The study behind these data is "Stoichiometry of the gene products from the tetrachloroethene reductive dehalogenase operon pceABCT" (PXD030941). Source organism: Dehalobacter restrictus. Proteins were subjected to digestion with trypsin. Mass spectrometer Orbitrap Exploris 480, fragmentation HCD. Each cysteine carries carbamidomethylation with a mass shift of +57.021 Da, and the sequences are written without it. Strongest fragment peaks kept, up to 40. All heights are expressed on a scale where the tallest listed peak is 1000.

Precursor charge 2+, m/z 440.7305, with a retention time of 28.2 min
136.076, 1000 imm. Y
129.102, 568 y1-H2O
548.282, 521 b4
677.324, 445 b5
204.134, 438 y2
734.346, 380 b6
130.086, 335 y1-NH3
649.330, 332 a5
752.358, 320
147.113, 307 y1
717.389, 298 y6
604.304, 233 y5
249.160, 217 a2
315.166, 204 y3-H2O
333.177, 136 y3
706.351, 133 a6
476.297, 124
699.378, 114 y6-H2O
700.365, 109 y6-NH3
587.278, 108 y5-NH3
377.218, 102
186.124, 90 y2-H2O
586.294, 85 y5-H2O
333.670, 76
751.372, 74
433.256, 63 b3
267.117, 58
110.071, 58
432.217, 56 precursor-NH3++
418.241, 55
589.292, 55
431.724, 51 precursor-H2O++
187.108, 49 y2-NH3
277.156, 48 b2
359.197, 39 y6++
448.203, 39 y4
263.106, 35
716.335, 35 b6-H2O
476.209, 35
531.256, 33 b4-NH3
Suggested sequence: YLRDEGK
How sure: confident
Mass error: +1.6 ppm; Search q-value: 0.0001; Protein: Cobaltochelatase subunit CobN (cobN, A0A857DGR8); Location: 893-899; Stretches of unproven order: none